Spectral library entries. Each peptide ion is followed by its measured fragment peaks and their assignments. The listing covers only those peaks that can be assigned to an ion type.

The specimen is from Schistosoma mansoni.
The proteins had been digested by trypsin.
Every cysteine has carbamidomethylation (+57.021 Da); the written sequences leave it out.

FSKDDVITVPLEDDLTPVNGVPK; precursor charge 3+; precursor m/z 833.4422
183.149|464 = int(PL-CO), 197.128|151 = int(VP), 201.123|146 = int(TV), 211.144|317 = int(PL)
215.139|50 = int(IT), 226.155|70 = y2-H2O, 229.118|99 = int(DL), 244.165|559 = y2
311.171|111 = int(PVN), 330.131|68 = int(DDV), 340.187|269 = int(PLE), 368.193|152 = int(PVNG)
400.255|127 = y4, 455.213|240 = int(PLED), 467.261|378 = int(PVNGV), 514.297|76 = y5
570.240|496 = int(PLEDD), 593.256|57 = b5, 613.362|69 = y6, 674.312|70 = b6-H2O
683.325|53 = int(PLEDDL), 692.324|336 = b6, 710.418|999 = y7, 805.405|182 = b7
811.465|439 = y8, 888.448|167 = b8-H2O, 906.455|173 = b8, 924.550|146 = y9
987.513|279 = b9-H2O, 1005.523|346 = b9, 1154.600|202 = y11, 1283.642|182 = y12
1493.776|289 = y14
Match confidence: secure, 99%